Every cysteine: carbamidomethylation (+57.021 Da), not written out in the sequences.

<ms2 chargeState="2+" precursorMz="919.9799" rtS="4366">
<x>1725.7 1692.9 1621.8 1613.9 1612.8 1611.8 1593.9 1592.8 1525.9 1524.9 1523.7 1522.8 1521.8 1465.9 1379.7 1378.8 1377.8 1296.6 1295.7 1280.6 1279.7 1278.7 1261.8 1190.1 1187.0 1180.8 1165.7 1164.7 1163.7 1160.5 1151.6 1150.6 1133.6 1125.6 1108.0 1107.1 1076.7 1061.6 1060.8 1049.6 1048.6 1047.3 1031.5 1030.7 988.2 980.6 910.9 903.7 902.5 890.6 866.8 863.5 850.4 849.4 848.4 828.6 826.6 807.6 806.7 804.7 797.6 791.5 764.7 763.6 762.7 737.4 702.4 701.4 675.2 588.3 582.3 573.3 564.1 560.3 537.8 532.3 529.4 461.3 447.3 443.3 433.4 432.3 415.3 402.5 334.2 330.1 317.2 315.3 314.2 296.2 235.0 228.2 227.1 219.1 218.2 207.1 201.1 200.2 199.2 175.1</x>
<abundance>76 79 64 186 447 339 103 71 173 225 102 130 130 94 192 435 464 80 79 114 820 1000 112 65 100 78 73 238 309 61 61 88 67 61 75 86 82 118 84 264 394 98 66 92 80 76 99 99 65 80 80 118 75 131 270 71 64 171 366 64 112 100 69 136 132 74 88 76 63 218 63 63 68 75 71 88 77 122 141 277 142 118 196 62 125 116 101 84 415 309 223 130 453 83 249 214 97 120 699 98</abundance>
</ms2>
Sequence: no peptide assigned

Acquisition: Biological source: Homo sapiens. Conditions of this sample: material: skeletal muscle biopsy; clinical group: healthy (no neuromuscular disorder); extract: whole tissue protein lysate, tryptic digest. The proteins were cleaved with trypsin. The peptide ions were fragmented by HCD; the mass spectrometer was Orbitrap Fusion Lumos. Low-resolution MS/MS; allow 0.5 m/z on fragment masses.